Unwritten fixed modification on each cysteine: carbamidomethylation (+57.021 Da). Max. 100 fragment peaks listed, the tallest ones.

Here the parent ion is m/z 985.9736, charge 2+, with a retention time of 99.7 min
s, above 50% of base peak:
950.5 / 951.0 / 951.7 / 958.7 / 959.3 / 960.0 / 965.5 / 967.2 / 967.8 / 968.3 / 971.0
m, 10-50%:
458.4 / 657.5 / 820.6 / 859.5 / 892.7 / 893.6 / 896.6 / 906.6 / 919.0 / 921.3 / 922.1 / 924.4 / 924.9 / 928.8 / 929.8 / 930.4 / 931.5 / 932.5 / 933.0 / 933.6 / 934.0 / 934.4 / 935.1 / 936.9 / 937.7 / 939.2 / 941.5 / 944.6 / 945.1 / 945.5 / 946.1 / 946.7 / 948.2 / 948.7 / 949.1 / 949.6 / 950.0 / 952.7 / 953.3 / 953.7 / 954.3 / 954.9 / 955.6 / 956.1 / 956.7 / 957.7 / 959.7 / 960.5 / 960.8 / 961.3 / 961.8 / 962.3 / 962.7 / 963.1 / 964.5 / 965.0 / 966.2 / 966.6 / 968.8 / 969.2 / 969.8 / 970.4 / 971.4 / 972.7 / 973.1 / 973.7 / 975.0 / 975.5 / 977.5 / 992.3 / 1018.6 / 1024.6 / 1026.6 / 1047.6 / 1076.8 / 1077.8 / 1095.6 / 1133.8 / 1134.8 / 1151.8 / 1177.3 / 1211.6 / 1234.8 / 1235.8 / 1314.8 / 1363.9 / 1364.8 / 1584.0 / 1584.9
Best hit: AGCVGYETGGAQYQAGLIR (probable, 90%)
Chemical formula: C84H131N25O28S | Calculated mass: 1969.9316 Da | Share of listed intensity explained: 11% | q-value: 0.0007 | Precursor neutral mass: 1969.933 Da
Labelled peaks:
mz,ion
458.4,y(4)
657.5,y(6)
820.6,y(7)
922.1,y(17) 2+
948.7,y(8)
950.5,y(18) 2+
1133.8,y(11)
1134.8,y(11) isotope
1234.8,y(12)
1235.8,y(12) isotope

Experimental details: Metaproteomic study of protist (especially dinoflagellate) metabolism along a meridional transect of the central Pacific Ocean spanning oligotrophic to equatorial upwelling waters. Particulate biomass was collected by large-volume in situ pumps at several stations and depths from 20 to 1,900 m. Recorded for this sample: organism: marine plankton community; material: particulate biomass on filter; setting: 200 m depth; station: 5. Cleaved with trypsin. Spectra were acquired on Orbitrap Fusion. Expect fragment mass errors of up to 0.5 m/z.